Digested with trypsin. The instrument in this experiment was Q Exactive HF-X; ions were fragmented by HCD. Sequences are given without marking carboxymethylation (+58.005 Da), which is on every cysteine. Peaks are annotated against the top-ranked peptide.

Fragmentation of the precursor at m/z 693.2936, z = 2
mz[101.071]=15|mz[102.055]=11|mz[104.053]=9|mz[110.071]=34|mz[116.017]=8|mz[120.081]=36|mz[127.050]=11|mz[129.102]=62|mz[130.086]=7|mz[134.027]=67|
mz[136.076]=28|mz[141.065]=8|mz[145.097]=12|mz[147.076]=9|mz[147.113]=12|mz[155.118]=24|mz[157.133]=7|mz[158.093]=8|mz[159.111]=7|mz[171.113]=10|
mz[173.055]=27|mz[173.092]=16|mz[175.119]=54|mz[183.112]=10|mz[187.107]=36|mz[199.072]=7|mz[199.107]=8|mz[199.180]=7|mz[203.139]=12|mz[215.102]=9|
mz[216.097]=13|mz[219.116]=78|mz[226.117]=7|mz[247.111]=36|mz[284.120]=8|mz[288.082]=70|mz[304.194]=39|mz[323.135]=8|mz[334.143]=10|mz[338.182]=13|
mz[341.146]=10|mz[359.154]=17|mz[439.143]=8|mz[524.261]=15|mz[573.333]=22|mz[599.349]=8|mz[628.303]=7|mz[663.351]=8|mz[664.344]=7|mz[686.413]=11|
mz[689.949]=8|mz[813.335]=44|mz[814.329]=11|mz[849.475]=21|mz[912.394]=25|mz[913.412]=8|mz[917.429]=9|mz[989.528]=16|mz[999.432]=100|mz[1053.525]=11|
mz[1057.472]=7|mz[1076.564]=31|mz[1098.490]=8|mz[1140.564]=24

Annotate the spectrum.
ion	m/z
y1 +R	175.119
y2 +Y	338.182
y3 +W	524.261
y5 +CQ	813.335
y6 +V	912.394
y7 +S	999.432
y8 +V	1098.490
b2 +GD	173.055
b3 +D	288.082
y1-17	158.093
immonium Q	101.071
immonium Y	136.076

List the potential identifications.
1) GDDVSVCQWYR, 99%

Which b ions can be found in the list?
b2 and b3.